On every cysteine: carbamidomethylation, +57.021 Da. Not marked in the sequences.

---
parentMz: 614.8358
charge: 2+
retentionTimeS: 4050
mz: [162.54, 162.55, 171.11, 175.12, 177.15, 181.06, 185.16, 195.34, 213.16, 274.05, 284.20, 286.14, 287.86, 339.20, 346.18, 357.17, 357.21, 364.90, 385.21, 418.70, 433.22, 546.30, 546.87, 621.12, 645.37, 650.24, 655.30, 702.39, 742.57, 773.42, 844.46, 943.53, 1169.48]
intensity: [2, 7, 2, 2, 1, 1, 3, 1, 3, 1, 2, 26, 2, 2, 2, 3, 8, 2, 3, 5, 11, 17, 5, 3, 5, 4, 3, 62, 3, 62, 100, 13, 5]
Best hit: GDLVAAGVLSGNR 0.99
Modifications: none; Monoisotopic mass: 1227.6571 Da; Share of listed intensity explained: 86%; Bonds covered: 9 of 12; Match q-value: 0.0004; Protein match: Cytoplasmic aconitate hydratase (aco1, A0A6P6KIP2); Neutral mass: 1227.657 Da; Order taken from the database: G1-L3, G11-N12
Peak identities: 175.12 = y1 | 346.18 = y3 | 433.22 = y4 | 546.30 = y5 | 645.37 = y6 | 702.39 = y7 | 773.42 = y8 | 844.46 = y9 | 943.53 = y10 | 286.14 = b3 | 385.21 = b4 | 357.21 = a4 | 171.11 = internal VA | 185.16 = internal LV-CO | 213.16 = internal LV | 284.20 = internal LVA

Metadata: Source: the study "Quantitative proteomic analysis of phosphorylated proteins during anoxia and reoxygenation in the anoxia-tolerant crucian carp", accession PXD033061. Species of origin: Carassius carassius. Sample conditions: material: brain; extract: phosphopeptides (TiO2 enrichment). Cleavage enzyme: trypsin. Acquired on Q Exactive.